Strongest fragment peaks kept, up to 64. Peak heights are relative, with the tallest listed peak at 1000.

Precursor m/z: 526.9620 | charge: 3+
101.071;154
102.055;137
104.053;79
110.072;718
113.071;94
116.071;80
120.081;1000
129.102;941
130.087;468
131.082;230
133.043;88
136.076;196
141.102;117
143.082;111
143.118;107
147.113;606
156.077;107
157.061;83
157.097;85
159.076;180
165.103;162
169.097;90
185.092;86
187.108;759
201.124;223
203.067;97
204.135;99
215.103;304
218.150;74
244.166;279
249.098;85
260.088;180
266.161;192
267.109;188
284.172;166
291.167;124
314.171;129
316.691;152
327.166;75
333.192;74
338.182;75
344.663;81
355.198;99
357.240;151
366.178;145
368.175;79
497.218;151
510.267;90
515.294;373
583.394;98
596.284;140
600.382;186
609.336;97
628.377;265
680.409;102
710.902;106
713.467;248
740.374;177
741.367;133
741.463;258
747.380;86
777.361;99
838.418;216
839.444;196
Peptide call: ASSLRLLPSNQQHK (prob. 99%)
Formula: C67H115N23O21 | Calculated mass: 1577.8638 Da | Mass error: +0.2 ppm | Bonds covered: 7 of 13 | Measured neutral mass: 1577.864 Da
Annotated peaks: y1 147.113; y2 284.172; y6 741.367; y7 838.418; y12++ 710.902; b2 159.076; b5 515.294; b6 628.377; b7 741.463; y1-H2O 129.102; y1-NH3 130.087; y2-H2O 266.161; a2 131.082; a6 600.382; a7 713.467; Q immonium 101.071; H immonium 110.072
Another precursor seems to contribute: DVVMVHEPK (2+), giving b2 215.103; y2 244.166; b3 314.171; y4 510.267; y5 609.336; y6 740.374; y7 839.444

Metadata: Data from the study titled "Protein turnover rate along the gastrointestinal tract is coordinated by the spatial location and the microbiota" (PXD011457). The sample originates from Mus musculus. Experimental condition: fraction: SAX fraction pH 11. The digestion used trypsin. Fragmentation | HCD.